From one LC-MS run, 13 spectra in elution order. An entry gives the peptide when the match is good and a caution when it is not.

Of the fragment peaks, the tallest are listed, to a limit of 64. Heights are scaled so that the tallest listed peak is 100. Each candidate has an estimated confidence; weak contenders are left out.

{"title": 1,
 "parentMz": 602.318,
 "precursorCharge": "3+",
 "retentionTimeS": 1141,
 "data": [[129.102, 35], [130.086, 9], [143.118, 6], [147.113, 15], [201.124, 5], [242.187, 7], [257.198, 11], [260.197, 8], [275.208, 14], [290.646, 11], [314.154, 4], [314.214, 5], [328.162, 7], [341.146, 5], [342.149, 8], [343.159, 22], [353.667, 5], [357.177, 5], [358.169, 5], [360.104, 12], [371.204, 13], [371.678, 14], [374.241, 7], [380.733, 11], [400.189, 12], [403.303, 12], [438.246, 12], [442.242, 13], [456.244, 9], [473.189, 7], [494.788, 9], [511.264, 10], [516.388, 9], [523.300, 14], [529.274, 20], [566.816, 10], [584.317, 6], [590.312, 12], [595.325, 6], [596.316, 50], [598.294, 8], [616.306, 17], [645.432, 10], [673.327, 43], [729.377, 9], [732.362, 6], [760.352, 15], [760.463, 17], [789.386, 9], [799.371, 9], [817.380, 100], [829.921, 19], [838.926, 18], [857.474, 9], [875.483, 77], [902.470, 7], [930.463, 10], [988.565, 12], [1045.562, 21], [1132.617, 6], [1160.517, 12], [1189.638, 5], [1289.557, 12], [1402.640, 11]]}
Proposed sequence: unassigned

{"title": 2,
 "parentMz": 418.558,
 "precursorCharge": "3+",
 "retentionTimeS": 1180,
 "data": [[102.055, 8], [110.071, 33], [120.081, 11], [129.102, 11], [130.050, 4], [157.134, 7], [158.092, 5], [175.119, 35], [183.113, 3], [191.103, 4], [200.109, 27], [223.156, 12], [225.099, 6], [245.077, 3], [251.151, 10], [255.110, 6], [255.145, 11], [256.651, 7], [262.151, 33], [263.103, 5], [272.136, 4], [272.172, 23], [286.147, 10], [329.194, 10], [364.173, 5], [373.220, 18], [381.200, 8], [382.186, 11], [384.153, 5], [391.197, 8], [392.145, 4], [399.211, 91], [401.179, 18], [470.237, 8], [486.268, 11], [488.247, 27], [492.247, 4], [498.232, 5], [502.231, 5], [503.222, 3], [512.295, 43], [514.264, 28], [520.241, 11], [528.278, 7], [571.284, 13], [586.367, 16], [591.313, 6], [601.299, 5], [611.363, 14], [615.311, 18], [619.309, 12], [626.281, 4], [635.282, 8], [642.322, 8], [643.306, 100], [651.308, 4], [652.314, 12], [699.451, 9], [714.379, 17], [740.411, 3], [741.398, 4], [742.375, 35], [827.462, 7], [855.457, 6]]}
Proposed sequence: unassigned
A peptide near this m/z would explain some peaks: KFDEVM(ox)DTPR (3+), giving 175.12 (y1); 272.17 (y2); 373.22 (y3); 391.20 (b3); 488.25 (y4); 520.24 (b4); 619.31 (b5); 635.28 (y5)

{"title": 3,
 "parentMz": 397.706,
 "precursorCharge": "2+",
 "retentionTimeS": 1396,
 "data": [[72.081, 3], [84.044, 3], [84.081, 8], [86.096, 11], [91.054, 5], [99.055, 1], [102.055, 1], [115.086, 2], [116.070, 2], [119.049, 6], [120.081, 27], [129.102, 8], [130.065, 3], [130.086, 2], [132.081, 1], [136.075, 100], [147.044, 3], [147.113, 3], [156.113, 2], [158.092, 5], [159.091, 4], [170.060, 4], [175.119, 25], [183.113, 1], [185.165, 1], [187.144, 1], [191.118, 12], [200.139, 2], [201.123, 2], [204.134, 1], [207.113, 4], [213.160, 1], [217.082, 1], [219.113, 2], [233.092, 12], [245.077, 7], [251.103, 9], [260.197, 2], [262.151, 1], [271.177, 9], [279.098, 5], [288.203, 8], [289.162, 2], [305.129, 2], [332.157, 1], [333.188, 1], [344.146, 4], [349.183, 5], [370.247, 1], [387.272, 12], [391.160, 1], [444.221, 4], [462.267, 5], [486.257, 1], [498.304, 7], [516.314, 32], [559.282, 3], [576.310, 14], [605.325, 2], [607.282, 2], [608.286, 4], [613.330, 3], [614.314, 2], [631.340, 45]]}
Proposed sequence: unknown

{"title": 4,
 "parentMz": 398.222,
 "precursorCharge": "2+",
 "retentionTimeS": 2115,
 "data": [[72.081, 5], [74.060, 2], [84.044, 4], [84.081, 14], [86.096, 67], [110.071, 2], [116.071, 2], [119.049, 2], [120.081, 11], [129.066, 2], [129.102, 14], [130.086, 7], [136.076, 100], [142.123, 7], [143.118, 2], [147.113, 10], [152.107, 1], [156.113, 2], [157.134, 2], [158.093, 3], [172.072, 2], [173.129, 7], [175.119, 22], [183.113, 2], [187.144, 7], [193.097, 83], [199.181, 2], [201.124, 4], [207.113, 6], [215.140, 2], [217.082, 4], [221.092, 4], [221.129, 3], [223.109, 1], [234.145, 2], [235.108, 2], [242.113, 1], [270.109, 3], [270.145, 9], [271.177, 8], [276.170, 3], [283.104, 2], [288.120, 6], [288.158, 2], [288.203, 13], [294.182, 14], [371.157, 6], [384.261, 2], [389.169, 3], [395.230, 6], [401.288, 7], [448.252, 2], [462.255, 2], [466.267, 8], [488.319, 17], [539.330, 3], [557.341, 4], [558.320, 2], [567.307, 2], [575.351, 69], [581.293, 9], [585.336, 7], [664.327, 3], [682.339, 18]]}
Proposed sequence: GYSSLLR
Probability: 0.90
From protein: Peptidase M16C associated domain-containing protein (KIW84_046508, A0A9D4XR61); Position in protein: 992-998
Fragment annotation: 175.12 (y1); 288.20 (y2); 401.29 (y3); 488.32 (y4); 575.35 (y5); 221.09 (b2); 158.09 (y1-NH3); 271.18 (y2-NH3); 384.26 (y3-NH3); 557.34 (y5-H2O); 558.32 (y5-NH3); 193.10 (a2); 173.13 (int SL-CO); 183.11 (int SL-H2O); 201.12 (int SL); 270.15 (int SSL-H2O); 288.16 (int SSL); 86.10 (imm(L/I)); 136.08 (imm(Y))

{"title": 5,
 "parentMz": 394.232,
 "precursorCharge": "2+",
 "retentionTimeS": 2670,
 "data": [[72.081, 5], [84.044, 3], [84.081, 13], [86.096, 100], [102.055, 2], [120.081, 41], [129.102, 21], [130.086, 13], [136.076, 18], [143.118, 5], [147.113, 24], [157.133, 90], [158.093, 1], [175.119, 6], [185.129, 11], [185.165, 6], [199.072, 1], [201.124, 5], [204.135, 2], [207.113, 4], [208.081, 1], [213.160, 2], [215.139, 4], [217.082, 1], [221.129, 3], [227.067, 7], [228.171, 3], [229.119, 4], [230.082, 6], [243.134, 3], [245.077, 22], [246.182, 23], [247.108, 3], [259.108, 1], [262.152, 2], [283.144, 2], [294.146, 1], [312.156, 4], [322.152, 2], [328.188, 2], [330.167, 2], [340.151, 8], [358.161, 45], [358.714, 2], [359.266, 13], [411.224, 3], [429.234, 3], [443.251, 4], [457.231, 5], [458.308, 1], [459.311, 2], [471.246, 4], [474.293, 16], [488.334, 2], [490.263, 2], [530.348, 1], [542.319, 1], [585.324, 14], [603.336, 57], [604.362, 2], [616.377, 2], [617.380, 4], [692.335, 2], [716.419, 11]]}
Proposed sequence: ALEDLVK
Probability: 0.95
Fragment annotation: 147.11 (y1); 246.18 (y2); 359.27 (y3); 474.29 (y4); 603.34 (y5); 716.42 (y6); 358.71 (y6(2+)); 185.13 (b2); 129.10 (y1-H2O); 130.09 (y1-NH3); 228.17 (y2-H2O); 585.32 (y5-H2O); 157.13 (a2); 185.17 (int LV-CO); 201.12 (int DL-CO); 213.16 (int LV); 215.14 (int LE-CO); 217.08 (int ED-CO); 227.07 (int ED-H2O); 229.12 (int DL); 243.13 (int LE); 245.08 (int ED); 328.19 (int DLV); 340.15 (int LED-H2O); 358.16 (int LED); 457.23 (int EDLV); 471.25 (int LEDL); 72.08 (imm(V)); 84.04 (imm(E-H2O)); 84.08 (imm(K-NH3)); 86.10 (imm(L/I)); 102.06 (imm(E))

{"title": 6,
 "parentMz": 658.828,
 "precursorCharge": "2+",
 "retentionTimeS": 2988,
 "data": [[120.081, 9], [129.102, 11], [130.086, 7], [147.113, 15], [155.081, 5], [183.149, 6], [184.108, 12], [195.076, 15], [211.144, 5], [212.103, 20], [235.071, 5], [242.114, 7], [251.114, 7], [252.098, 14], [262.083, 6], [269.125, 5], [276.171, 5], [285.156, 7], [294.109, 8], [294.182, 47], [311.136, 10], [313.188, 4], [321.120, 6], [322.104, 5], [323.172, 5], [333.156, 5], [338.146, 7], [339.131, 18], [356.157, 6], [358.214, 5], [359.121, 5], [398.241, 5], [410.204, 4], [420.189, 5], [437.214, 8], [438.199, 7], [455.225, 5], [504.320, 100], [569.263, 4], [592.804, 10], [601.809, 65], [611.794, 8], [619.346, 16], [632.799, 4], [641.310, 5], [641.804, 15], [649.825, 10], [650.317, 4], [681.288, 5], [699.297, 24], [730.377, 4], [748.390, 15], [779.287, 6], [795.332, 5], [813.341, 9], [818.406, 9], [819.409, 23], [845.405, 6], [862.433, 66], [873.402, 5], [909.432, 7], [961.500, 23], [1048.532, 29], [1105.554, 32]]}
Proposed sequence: none found

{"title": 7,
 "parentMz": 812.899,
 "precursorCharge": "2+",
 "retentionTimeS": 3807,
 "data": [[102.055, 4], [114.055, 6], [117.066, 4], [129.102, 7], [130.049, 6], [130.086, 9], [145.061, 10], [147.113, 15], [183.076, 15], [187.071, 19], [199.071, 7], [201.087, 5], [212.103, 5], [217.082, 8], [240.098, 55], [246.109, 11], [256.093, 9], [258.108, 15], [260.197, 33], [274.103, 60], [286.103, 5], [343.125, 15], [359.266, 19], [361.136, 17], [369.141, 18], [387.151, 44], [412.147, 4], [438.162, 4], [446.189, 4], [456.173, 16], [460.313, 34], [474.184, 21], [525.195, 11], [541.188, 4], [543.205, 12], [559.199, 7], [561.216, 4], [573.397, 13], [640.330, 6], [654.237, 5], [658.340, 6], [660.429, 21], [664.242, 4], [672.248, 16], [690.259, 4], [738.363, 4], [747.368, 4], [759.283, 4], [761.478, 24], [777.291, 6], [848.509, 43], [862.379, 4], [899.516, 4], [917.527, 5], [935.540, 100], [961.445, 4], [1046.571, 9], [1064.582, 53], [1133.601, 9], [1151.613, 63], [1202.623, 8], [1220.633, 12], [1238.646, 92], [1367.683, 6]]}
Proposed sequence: none found

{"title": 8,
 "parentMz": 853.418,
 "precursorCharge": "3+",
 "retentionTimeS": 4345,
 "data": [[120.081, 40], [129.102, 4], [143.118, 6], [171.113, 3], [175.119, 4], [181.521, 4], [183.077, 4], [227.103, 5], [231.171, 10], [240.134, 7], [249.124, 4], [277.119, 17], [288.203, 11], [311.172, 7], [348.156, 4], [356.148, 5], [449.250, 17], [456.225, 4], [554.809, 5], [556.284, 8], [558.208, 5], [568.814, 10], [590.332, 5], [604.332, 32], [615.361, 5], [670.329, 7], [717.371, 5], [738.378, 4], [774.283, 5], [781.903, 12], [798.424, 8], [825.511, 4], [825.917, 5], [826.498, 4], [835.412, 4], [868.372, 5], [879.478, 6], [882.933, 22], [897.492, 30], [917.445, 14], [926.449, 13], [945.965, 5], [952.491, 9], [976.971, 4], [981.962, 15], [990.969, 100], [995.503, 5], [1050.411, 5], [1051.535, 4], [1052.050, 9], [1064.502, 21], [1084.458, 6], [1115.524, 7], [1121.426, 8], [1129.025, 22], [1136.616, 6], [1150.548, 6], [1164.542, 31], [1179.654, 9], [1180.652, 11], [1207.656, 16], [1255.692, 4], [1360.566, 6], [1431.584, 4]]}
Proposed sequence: not identified

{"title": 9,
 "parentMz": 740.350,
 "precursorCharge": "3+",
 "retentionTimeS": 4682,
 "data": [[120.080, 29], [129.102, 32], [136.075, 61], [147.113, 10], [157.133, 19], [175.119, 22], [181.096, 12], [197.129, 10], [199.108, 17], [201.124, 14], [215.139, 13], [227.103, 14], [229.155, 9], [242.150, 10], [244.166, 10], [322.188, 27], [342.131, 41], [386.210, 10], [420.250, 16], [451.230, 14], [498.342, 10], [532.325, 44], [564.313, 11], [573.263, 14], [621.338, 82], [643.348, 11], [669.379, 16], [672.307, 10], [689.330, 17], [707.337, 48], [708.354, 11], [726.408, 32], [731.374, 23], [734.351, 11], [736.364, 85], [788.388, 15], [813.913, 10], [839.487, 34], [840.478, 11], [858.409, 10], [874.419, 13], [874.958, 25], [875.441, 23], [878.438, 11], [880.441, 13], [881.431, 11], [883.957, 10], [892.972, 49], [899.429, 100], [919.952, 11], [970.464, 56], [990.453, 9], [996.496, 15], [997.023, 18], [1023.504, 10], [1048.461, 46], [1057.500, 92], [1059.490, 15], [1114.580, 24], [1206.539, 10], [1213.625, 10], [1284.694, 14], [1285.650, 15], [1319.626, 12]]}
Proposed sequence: not identified
A peptide near this m/z would explain some peaks: TKNFSEPEDLSAYDGLEFR (3+), giving 175.12 (y1); 322.19 (y2); 451.23 (y3); 564.31 (y4); 621.34 (y5); 707.34 (b6); 736.36 (y6); 899.43 (y7); 970.46 (y8); 1048.46 (b9); 1057.50 (y9)

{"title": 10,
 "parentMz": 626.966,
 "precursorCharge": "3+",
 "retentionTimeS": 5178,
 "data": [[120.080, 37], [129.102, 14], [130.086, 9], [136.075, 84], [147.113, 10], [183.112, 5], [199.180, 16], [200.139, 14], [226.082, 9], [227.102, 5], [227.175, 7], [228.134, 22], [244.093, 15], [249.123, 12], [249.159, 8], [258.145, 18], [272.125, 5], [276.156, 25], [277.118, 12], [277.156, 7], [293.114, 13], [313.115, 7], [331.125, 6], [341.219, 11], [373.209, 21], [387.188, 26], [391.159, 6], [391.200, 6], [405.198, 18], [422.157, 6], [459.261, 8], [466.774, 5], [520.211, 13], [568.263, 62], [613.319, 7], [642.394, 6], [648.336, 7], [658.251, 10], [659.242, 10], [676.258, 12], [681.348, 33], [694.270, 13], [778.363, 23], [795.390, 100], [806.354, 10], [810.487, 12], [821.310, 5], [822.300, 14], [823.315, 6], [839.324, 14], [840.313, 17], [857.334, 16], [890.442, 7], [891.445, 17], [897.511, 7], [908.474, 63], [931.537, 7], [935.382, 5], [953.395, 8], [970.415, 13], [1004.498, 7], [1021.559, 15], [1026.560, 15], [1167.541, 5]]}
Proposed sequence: no reliable match
A peptide near this m/z would explain some peaks: FENESSYLLNLYEEK (3+), giving 147.11 (y1); 276.16 (y2); 277.12 (b2); 391.16 (b3); 405.20 (y3); 568.26 (y4); 681.35 (y5); 694.27 (b6); 795.39 (y6); 857.33 (b7); 908.47 (y7); 970.42 (b8); 1021.56 (y8)

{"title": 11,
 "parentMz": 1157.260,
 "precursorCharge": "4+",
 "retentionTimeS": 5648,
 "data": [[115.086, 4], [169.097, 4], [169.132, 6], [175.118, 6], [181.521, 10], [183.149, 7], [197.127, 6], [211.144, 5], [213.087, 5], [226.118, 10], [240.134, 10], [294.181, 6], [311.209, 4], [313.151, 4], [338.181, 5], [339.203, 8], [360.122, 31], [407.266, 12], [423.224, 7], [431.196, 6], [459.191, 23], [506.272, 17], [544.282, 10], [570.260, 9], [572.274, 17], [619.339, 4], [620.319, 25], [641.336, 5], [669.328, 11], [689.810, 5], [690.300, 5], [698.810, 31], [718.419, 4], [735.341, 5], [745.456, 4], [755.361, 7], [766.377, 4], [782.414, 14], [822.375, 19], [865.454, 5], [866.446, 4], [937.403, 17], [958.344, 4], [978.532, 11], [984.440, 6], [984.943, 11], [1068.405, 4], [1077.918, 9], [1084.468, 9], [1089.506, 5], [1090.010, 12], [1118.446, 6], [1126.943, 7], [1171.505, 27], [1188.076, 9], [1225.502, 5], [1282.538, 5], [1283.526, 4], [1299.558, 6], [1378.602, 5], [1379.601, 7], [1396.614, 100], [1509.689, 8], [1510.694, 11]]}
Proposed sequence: unassigned

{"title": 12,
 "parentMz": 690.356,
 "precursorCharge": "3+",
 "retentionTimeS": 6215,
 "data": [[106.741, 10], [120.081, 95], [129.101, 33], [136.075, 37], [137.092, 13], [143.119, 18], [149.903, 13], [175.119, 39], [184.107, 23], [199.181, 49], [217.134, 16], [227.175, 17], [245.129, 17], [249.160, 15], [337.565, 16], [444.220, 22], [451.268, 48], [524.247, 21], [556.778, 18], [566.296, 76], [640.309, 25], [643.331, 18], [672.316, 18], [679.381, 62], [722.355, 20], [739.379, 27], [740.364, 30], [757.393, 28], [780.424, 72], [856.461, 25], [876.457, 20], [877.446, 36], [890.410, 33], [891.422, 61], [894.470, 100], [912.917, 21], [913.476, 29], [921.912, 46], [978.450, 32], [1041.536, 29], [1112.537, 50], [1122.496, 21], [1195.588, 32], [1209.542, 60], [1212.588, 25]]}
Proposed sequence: no reliable match
A peptide near this m/z would explain some peaks: NPPFTTVVGNFNTLDYLR (3+), giving 175.12 (y1); 451.27 (y3); 566.30 (y4); 679.38 (y5); 757.39 (b7); 780.42 (y6); 856.46 (b8); 894.47 (y7); 913.48 (b9); 1041.54 (y8)

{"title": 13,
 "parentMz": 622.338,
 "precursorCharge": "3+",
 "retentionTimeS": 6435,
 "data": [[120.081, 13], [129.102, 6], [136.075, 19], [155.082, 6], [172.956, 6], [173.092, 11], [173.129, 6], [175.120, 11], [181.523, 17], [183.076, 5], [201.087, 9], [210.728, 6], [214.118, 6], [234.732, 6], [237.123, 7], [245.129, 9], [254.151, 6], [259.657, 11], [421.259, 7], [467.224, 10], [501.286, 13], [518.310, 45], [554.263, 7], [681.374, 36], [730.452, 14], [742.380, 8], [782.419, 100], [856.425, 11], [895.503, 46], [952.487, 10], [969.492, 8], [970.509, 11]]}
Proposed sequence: unidentified
A peptide near this m/z would explain some peaks: EAVNASLGNLLTYPFVR (3+), giving 175.12 (y1); 201.09 (b2); 421.26 (y3); 518.31 (y4); 681.37 (y5); 782.42 (y6); 895.50 (y7)

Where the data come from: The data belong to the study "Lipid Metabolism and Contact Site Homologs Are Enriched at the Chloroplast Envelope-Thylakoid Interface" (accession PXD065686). The specimen is from Lathyrus oleraceus. The sample: material: chloroplast membrane fraction; extract: sucrose gradient membrane fraction, in-gel tryptic digest. The protease here was trypsin. The data come from Orbitrap Eclipse.